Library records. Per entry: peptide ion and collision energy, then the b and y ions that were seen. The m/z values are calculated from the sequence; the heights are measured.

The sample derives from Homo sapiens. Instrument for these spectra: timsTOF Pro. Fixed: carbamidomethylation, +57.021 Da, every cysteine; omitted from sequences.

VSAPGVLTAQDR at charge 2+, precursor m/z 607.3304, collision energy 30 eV
418.204 = 1.000 y3
489.242 = 0.762 y4
956.516 = 0.753 y9
703.373 = 0.602 y6
590.289 = 0.541 y5
859.463 = 0.437 y8
802.442 = 0.428 y7
290.146 = 0.394 y2
1114.585 = 0.394 y11
1027.553 = 0.247 y10
511.287 = 0.147 b6

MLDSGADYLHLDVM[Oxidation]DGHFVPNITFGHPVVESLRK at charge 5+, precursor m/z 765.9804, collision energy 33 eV
798.946 = 1.000 y14^2
245.132 = 0.634 b2
897.007 = 0.634 y16^2
632.373 = 0.469 y5
927.562 = 0.469 y8
447.191 = 0.427 b4
847.473 = 0.365 y15^2
1369.759 = 0.248 y12

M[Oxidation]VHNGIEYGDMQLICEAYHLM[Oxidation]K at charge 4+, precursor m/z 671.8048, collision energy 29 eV
566.740 = 1.000 b10^2
862.894 = 0.918 y14^2
711.349 = 0.859 y11^2
294.148 = 0.680 y2
534.236 = 0.578 y8^2
590.778 = 0.570 y9^2
278.121 = 0.566 b5^2
944.426 = 0.527 y15^2
1008.947 = 0.527 y16^2
1067.465 = 0.445 y8
509.227 = 0.422 b9^2
797.361 = 0.414 b7
960.424 = 0.410 b8
407.232 = 0.402 y3
647.320 = 0.402 y10^2
555.234 = 0.395 b5
834.383 = 0.391 y13^2
1180.549 = 0.367 y9
668.318 = 0.340 b6
907.434 = 0.309 y7
480.716 = 0.293 b8^2
384.170 = 0.246 b3
707.354 = 0.246 y5
776.870 = 0.246 y12^2
544.291 = 0.203 y4
1132.473 = 0.184 b10
632.260 = 0.180 b11^2
778.392 = 0.168 y6
1017.446 = 0.156 b9
498.213 = 0.133 b4
1421.692 = 0.086 y11

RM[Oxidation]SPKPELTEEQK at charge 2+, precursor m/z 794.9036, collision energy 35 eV
1442.694 = 1.000 b12
747.388 = 0.882 y6
404.214 = 0.800 y3
713.376 = 0.782 b6
842.419 = 0.782 b7
876.431 = 0.591 y7
533.257 = 0.491 y4
1056.551 = 0.409 b9

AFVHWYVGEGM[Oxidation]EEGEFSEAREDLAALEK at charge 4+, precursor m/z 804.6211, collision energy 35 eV
832.910 = 1.000 y15^2
897.431 = 0.909 y16^2
804.383 = 0.879 b6
739.878 = 0.601 y13^2
961.953 = 0.529 y17^2
711.811 = 0.493 b12^2
903.451 = 0.441 b7
558.306 = 0.399 y10^2
545.261 = 0.379 b9^2
776.332 = 0.363 b13^2
644.398 = 0.337 y6
452.229 = 0.320 b7^2
960.473 = 0.311 b8
869.364 = 0.291 b15^2
460.277 = 0.288 y4
1086.454 = 0.288 b19^2
1063.981 = 0.278 y19^2
1146.537 = 0.274 b10
276.155 = 0.271 y2
666.344 = 0.255 y12^2
1035.470 = 0.248 y18^2
622.828 = 0.245 y11^2
1089.515 = 0.239 b9
641.319 = 0.225 b5
804.399 = 0.219 y14^2
389.239 = 0.203 y3
1422.615 = 0.196 b12
455.240 = 0.177 b4
804.843 = 0.177 b14^2
1293.572 = 0.167 b11
1206.547 = 0.157 y22^2
647.290 = 0.154 b11^2
573.772 = 0.078 b10^2
1157.013 = 0.029 y21^2

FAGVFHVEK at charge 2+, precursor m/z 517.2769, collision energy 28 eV
659.351 = 1.000 y5
815.441 = 0.903 y7
758.420 = 0.558 y6
276.134 = 0.540 b3
276.155 = 0.476 y2
375.224 = 0.416 y3
659.330 = 0.397 b6
522.271 = 0.315 b5
375.203 = 0.247 b4
886.478 = 0.240 y8
512.283 = 0.157 y4
887.441 = 0.154 b8
758.398 = 0.131 b7

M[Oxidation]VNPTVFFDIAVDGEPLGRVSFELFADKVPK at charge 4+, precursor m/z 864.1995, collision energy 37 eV
586.356 = 1.000 y5
1102.092 = 0.970 y20^2
658.323 = 0.894 b6
902.012 = 0.606 y16^2
1067.487 = 0.599 b9
1052.557 = 0.545 y19^2
805.391 = 0.402 b7

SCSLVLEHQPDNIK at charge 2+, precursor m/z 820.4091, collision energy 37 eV
260.197 = 1.000 y2
1192.632 = 0.604 y10
586.320 = 0.590 y5
1054.499 = 0.583 b9
926.440 = 0.561 b8
1093.564 = 0.547 y9
547.254 = 0.439 b5
374.240 = 0.432 y3
660.339 = 0.367 b6
1392.748 = 0.360 y12
851.437 = 0.331 y7
335.102 = 0.317 b3
980.480 = 0.281 y8
714.378 = 0.252 y6
789.381 = 0.151 b7

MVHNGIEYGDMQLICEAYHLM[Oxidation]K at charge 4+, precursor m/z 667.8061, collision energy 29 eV
534.236 = 1.000 y8^2
647.320 = 0.968 y10^2
590.778 = 0.904 y9^2
944.429 = 0.782 b8
294.148 = 0.776 y2
391.187 = 0.692 b7^2
544.291 = 0.667 y4
501.229 = 0.564 b9^2
781.366 = 0.558 b7
539.240 = 0.474 b5
907.434 = 0.474 y7
558.743 = 0.461 b10^2
1116.478 = 0.461 b10
407.232 = 0.410 y3
776.870 = 0.378 y12^2
1067.465 = 0.378 y8
778.392 = 0.340 y6
711.349 = 0.333 y11^2
862.894 = 0.308 y14^2
944.426 = 0.282 y15^2
652.324 = 0.263 b6

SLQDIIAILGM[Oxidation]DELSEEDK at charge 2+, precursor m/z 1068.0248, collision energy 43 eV
854.498 = 1.000 b8
670.377 = 0.927 b6
444.209 = 0.700 b4
1168.467 = 0.639 y10
741.414 = 0.486 b7
557.293 = 0.436 b5
967.582 = 0.331 b9
607.257 = 0.268 y5
1281.552 = 0.252 y11
520.225 = 0.176 y4
329.182 = 0.151 b3
391.182 = 0.142 y3
1111.446 = 0.140 y9
262.140 = 0.137 y2
849.384 = 0.130 y7
201.123 = 0.115 b2
1171.639 = 0.109 b11
1528.793 = 0.099 b14
1465.673 = 0.096 y13
964.411 = 0.094 y8
720.341 = 0.082 y6
1024.604 = 0.077 b10
1394.635 = 0.072 y12
1415.709 = 0.047 b13
1286.666 = 0.031 b12
1578.757 = 0.012 y14

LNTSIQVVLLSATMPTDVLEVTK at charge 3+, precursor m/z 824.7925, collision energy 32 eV
1001.551 = 1.000 y9
501.279 = 0.830 y9^2
529.298 = 0.806 b5
589.356 = 0.624 y5
756.425 = 0.606 b7
904.499 = 0.552 y8
228.134 = 0.545 b2
696.358 = 0.545 y13^2
688.424 = 0.515 y6
809.442 = 0.442 y15^2
968.578 = 0.424 b9
803.451 = 0.388 y7
1239.731 = 0.382 b12
566.800 = 0.370 y10^2
657.357 = 0.327 b6
416.214 = 0.321 b4
855.493 = 0.303 b8
329.182 = 0.242 b3
476.271 = 0.194 y4
1081.662 = 0.139 b10
1132.592 = 0.139 y10

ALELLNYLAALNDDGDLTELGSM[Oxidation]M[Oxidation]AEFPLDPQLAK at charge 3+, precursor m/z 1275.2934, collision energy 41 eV
1028.578 = 1.000 y9
514.792 = 0.779 y9^2
890.436 = 0.743 y16^2
331.234 = 0.706 y3
1062.024 = 0.618 y19^2
1412.157 = 0.610 y26^2
881.509 = 0.507 y8
556.345 = 0.456 y5
784.456 = 0.456 y7
671.372 = 0.412 y6
930.529 = 0.081 b8
427.255 = 0.066 b4
1001.567 = 0.066 b9

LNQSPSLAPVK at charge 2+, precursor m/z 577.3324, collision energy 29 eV
711.440 = 1.000 y7
798.472 = 0.692 y8
356.193 = 0.644 b3
811.431 = 0.560 b8
540.278 = 0.482 b5
343.234 = 0.406 y3
443.225 = 0.294 b4
926.531 = 0.273 y9

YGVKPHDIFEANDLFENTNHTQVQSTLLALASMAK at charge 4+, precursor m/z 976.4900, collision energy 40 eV
691.381 = 1.000 y7
529.277 = 0.955 b9^2
593.798 = 0.799 b10^2
873.928 = 0.739 b15^2
800.394 = 0.602 b14^2
1079.052 = 0.553 y20^2
507.260 = 0.511 y5
620.344 = 0.489 y6
804.465 = 0.470 y8
666.881 = 0.451 y13^2
1152.586 = 0.409 y21^2
617.347 = 0.390 y12^2
399.201 = 0.371 b7^2
1423.703 = 0.367 y26^2
1209.128 = 0.364 y22^2
1222.069 = 0.356 b21^2
938.449 = 0.341 b16^2
436.222 = 0.322 y4
629.317 = 0.322 b11^2
455.743 = 0.284 b8^2
1186.589 = 0.269 b10
1335.633 = 0.265 b23^2
743.852 = 0.254 b13^2
1323.663 = 0.235 y24^2
849.964 = 0.231 y16^2
995.471 = 0.231 b17^2
1014.531 = 0.231 y19^2
910.478 = 0.197 b8
1045.995 = 0.167 b18^2
917.549 = 0.163 y9
686.338 = 0.144 b12^2
1018.597 = 0.110 y10
1105.629 = 0.110 y11
1233.687 = 0.102 y12
1371.669 = 0.080 b12
797.394 = 0.072 b7
1550.244 = 0.034 b27^2